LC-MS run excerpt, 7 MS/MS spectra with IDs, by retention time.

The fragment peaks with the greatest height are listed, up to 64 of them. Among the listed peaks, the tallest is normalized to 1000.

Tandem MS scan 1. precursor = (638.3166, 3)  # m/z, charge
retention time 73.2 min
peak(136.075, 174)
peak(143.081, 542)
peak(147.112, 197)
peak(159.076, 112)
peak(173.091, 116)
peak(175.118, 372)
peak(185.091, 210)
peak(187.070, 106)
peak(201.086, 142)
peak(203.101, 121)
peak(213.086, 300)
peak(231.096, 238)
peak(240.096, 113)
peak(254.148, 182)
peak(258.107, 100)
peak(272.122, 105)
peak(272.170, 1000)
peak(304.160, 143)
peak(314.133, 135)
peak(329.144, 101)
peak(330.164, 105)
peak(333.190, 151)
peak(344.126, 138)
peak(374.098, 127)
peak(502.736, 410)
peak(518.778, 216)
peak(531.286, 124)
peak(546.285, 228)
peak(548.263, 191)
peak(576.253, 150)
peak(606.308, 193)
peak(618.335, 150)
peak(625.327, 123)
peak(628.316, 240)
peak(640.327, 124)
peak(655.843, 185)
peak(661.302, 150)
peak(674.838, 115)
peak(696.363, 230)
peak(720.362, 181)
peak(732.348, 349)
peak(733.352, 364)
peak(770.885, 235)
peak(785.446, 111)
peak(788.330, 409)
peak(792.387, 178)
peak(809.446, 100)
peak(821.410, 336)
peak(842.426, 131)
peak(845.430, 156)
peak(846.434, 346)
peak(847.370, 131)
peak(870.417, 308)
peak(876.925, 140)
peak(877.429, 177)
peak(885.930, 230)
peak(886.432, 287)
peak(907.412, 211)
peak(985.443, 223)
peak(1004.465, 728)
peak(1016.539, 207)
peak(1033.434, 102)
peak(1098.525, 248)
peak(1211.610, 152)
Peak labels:
m/z 175.12: y1
m/z 304.16: y2
m/z 546.29: y4
m/z 625.33: b6
m/z 696.36: b7
m/z 732.35: y6
m/z 809.45: b8
m/z 847.37: y7
m/z 1033.43: y9
Possible sequences:
1) KAEPQAALADADADLEER 0.90
Modified residues: none
Mass error: +5.5 ppm
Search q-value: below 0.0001

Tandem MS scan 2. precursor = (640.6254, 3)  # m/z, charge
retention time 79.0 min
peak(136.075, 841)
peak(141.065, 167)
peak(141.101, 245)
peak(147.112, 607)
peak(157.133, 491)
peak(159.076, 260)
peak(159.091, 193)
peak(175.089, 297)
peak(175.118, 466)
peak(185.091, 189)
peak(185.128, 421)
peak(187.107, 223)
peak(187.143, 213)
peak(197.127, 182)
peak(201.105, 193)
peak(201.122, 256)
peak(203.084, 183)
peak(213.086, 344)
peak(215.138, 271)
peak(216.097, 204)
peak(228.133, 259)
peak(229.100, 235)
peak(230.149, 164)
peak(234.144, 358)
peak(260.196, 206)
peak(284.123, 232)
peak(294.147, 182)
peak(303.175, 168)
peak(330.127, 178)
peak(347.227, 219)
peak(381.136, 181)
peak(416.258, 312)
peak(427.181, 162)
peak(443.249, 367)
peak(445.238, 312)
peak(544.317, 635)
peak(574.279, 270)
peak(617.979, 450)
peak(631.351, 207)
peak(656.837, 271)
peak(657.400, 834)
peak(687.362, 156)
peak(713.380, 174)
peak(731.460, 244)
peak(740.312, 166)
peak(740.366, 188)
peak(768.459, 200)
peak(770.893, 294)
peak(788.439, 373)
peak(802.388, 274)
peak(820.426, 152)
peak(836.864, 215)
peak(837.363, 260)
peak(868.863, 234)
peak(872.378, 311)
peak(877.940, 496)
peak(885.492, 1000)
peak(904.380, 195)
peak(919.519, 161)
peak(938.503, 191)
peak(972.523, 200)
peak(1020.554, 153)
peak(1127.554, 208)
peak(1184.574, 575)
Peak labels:
m/z 141.07: b2-18
m/z 159.08: b2
m/z 175.12: y1
m/z 303.18: y2
m/z 416.26: y3
m/z 443.25: y7^2+
m/z 544.32: y4
m/z 657.40: y5
m/z 788.44: y6
m/z 885.49: y7
m/z 972.52: y8
Possible sequences:
1) GTDDEEETASPMLQIQR 0.99
Modified residues: none
Mass error: -1.8 ppm
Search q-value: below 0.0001

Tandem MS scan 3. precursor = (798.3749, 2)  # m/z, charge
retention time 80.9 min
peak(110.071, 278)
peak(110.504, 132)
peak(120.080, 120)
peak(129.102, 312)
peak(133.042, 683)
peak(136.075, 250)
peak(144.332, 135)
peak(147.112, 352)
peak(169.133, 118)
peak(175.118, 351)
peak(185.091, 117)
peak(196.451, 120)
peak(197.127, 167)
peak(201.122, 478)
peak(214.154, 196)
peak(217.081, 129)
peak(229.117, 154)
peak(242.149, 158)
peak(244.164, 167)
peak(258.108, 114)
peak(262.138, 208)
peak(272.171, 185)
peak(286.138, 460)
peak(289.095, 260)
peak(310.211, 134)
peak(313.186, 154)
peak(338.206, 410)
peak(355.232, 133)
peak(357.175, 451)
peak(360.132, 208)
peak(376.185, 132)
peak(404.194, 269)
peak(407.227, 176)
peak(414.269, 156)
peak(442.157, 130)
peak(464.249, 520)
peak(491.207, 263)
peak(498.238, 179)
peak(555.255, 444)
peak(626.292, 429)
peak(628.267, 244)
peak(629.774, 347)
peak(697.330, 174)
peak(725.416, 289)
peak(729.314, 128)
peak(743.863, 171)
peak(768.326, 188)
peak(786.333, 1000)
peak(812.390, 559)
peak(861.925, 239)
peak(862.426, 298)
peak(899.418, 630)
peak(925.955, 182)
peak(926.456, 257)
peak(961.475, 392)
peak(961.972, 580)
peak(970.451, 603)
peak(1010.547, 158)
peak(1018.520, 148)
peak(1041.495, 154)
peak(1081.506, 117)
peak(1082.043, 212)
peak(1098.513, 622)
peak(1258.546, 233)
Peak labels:
m/z 110.07: Imm-H
m/z 129.10: y1-18
m/z 133.04: Imm-C(cam)
m/z 147.11: y1
m/z 197.13: a2
m/z 242.15: internal AIG
m/z 262.14: y2
m/z 289.10: internal C[Carbamidomethyl]GA
m/z 310.21: a3
m/z 313.19: internal GAAI
m/z 338.21: b3
m/z 360.13: internal C[Carbamidomethyl]GAA
m/z 491.21: y4
m/z 498.24: b4
m/z 555.26: b5
m/z 626.29: b6
m/z 628.27: y5
m/z 629.77: y12^2+
m/z 697.33: b7
m/z 729.31: y6
m/z 768.33: y7-18
m/z 786.33: y7
m/z 899.42: y8
m/z 970.45: y9
m/z 1041.50: y10
m/z 1098.51: y11
m/z 1258.55: y12
Possible sequences:
1) [Gln->pyro-Glu]-QLLC[Carbamidomethyl]GAAIGTHNDDK 0.99
Modified residues: cyclisation to pyroglutamate on the N-terminus and carbamidomethylation on C4
Mass error: -3.6 ppm
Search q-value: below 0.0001

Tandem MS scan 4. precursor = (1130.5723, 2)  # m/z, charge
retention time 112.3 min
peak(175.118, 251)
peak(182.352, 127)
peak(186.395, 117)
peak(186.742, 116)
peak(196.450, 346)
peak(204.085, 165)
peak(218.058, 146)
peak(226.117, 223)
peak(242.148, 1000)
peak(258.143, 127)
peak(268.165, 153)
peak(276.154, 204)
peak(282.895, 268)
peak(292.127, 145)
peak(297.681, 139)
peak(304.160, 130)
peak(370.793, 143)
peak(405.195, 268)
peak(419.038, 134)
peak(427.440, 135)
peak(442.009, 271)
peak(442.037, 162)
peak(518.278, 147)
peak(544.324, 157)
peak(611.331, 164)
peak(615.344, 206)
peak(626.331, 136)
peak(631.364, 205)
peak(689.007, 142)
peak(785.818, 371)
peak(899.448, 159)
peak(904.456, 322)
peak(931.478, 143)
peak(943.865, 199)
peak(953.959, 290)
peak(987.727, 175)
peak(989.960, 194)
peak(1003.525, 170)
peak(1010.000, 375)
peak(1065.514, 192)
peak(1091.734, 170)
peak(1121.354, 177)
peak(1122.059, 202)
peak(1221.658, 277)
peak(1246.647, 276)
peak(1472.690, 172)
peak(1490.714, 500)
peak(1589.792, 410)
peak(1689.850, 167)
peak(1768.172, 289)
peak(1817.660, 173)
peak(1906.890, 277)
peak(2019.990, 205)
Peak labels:
m/z 218.06: internal GC[Carbamidomethyl]
m/z 242.15: b2
m/z 258.14: y2-18
m/z 276.15: y2
m/z 405.20: y3
m/z 518.28: y4
m/z 631.36: y5
m/z 904.46: y8
m/z 1003.53: y9
m/z 1010.00: y18^2+
m/z 1065.51: y19-17^2+
m/z 1122.06: precursor-17^2+
m/z 1246.65: y11
m/z 1472.69: y13-18
m/z 1490.71: y13
m/z 1589.79: y14
Possible sequences:
1) LQIGC[Carbamidomethyl]VVEDDKVGTDILEEK 0.99
Modified residues: carbamidomethylation on C5
Mass error: -0.2 ppm
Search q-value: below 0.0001

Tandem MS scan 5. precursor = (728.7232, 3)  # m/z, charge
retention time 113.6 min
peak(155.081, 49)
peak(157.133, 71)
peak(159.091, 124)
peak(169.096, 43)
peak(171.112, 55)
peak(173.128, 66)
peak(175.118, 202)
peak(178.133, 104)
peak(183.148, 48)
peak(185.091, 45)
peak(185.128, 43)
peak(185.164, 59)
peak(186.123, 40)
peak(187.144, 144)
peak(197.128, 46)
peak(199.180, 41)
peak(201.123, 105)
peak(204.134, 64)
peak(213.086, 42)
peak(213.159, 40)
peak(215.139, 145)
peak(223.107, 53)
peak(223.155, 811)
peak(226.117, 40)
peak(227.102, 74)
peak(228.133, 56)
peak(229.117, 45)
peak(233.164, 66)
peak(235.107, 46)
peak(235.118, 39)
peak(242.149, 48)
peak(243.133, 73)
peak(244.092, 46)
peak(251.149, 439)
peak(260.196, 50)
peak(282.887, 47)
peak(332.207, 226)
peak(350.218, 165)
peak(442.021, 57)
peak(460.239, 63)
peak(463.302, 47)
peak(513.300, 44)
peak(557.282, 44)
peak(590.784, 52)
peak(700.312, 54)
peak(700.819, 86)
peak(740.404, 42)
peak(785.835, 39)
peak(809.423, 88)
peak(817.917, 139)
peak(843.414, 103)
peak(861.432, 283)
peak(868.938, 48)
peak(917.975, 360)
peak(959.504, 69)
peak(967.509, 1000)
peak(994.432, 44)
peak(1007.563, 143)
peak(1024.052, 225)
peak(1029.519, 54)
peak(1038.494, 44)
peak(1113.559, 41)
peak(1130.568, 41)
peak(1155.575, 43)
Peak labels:
m/z 155.08: internal PG
m/z 171.11: internal GL
m/z 173.13: internal LS-28
m/z 175.12: y1
m/z 185.09: internal PS
m/z 185.16: internal IV-28
m/z 201.12: internal LS
m/z 213.16: internal IV
m/z 215.14: internal LE-28
m/z 223.16: a2
m/z 243.13: internal LE
m/z 251.15: b2
m/z 332.21: b3-18
m/z 350.22: b3
m/z 463.30: b4
m/z 740.40: y6-17
m/z 817.92: y15^2+
m/z 861.43: y16^2+
m/z 917.98: y17^2+
m/z 967.51: y18^2+
m/z 1007.56: y9-17
m/z 1024.05: y19^2+
Possible sequences:
1) HIVLSGGTTMYPGLPSRLER 0.90
Modified residues: none
Mass error: -2.0 ppm
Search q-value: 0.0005

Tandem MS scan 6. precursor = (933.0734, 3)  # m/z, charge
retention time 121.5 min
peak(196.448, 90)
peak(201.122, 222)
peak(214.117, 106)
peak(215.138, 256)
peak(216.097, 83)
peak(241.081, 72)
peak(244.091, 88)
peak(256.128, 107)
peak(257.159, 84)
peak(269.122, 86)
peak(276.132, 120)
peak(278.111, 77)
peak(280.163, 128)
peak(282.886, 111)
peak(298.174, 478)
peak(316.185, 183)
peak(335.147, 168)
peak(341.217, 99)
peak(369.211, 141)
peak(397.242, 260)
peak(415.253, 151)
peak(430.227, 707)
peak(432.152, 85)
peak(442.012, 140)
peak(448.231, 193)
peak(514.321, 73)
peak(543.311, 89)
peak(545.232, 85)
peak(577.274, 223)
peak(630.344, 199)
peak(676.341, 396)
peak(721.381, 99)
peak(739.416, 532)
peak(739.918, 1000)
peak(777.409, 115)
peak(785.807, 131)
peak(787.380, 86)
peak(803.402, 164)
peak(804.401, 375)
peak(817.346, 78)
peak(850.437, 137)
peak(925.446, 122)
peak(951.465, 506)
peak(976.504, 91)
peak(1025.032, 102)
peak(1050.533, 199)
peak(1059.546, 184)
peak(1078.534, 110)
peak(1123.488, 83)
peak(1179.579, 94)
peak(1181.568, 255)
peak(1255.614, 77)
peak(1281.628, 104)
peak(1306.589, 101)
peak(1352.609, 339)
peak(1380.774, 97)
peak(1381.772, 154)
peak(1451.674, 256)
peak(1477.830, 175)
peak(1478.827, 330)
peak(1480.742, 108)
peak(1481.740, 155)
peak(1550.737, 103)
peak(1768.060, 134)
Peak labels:
m/z 335.15: y2
m/z 432.15: b4
m/z 448.23: y3
m/z 545.23: b5
m/z 577.27: y4
m/z 676.34: y5
m/z 804.40: y6
m/z 817.35: b8
m/z 951.47: y7
m/z 1050.53: y8
m/z 1179.58: y9
Possible sequences:
1) QGMDLSANQDEEGDQEVFQVEIC[Carbamidomethyl]R 0.99
Modified residues: carbamidomethylation on C23
Mass error: +0.6 ppm
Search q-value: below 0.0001

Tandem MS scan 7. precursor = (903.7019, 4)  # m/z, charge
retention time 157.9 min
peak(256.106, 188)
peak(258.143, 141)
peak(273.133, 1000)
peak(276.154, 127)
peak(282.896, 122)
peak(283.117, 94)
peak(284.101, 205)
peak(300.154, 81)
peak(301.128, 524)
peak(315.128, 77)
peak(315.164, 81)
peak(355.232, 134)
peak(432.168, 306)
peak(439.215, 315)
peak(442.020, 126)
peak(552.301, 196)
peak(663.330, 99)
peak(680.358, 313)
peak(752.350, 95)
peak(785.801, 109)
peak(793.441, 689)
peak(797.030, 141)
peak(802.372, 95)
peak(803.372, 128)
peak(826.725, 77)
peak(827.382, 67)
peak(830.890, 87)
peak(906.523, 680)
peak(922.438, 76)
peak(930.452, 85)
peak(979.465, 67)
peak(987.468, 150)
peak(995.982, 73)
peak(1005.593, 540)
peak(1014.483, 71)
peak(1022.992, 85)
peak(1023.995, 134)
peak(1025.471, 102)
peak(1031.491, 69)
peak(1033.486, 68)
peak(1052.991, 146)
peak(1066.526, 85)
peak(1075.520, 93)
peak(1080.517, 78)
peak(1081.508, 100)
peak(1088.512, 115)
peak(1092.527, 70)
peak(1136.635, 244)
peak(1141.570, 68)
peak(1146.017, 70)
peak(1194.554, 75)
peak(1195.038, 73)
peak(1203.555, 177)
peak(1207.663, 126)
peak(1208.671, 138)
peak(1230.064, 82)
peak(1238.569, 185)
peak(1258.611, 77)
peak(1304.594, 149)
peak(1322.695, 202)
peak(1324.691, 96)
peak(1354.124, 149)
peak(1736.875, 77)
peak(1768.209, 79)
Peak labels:
m/z 258.14: y2-18
m/z 273.13: a2
m/z 276.15: y2
m/z 283.12: b2-18
m/z 284.10: b2-17
m/z 301.13: b2
m/z 315.13: internal QDA
m/z 315.16: internal NSL
m/z 355.23: internal ILQ
m/z 432.17: b3
m/z 439.22: y3
m/z 552.30: y4
m/z 663.33: y5-17
m/z 680.36: y5
m/z 793.44: y6
m/z 802.37: b21^3+
m/z 906.52: y7
m/z 1005.59: y8
m/z 1066.53: y18-17^2+
m/z 1081.51: b19^2+
m/z 1136.64: y9
m/z 1207.66: y10
m/z 1208.67: y10 13C
m/z 1230.06: b22-17^2+
m/z 1238.57: b22^2+
m/z 1322.70: y11
Possible sequences:
1) NWMNSLGVNPHVNHLYGDLQDAMVILQLYEK 0.90
Modified residues: none
Mass error: +2.3 ppm
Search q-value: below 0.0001

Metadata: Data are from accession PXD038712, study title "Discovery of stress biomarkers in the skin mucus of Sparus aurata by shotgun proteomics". The sample derives from Sparus aurata. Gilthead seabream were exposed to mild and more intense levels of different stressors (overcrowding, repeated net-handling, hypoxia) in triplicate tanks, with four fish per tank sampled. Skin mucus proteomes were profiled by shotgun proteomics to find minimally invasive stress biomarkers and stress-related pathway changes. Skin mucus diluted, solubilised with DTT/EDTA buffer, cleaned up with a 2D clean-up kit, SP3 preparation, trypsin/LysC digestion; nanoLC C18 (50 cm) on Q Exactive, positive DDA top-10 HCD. Sample details: material: skin mucus; treatment: hypoxia. The protease here was trypsin. Source instrument: Q Exactive.